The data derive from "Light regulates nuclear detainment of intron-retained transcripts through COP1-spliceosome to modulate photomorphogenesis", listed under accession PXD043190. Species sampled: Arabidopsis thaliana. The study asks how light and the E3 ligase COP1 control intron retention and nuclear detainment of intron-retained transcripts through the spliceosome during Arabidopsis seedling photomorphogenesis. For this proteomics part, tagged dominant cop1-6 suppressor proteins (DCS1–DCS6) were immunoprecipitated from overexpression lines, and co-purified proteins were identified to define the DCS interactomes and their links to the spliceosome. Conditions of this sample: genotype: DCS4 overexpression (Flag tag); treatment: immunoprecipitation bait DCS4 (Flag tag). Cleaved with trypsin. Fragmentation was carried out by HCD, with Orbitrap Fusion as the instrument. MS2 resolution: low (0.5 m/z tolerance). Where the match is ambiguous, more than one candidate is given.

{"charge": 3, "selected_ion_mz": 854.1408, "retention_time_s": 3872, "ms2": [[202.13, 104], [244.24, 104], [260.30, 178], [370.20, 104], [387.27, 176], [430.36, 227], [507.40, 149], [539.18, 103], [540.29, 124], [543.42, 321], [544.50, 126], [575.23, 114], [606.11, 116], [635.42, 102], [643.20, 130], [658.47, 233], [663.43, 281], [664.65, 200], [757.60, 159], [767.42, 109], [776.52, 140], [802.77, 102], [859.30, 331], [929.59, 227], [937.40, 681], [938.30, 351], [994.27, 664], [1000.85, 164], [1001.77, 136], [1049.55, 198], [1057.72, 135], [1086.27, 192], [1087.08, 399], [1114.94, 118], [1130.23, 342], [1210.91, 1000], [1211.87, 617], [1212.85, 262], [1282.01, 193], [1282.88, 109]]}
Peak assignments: y2 +LK (260.30); y4 +GI (430.36); y5 +I (543.42); y6 +D (658.47); y7 +V (757.60); y9 +TA (929.59); y12 +PIA (1210.91); y13 +A (1282.01); y15++ +NH (767.42); y16++ +A (802.77); y17++ +L (859.30); y19++ +GV (937.40); b6 (575.23); y12++ or y18+++ (606.11); y10 or b21-H2O++ (1000.85); y5 M+1 (544.50); y12 M+1 (1211.87); y13 M+1 (1282.88)
Peptide candidates:
1) STNSGQIGVLANHAPIATAVDIGILK, probability 0.99
Calculated mass: 2559.4021 Da
Mass error: -0.6 ppm
Protein: ATP synthase epsilon chain, chloroplastic (atpE, P09468)
Species: Arabidopsis thaliana
Observed mass: 2559.401 Da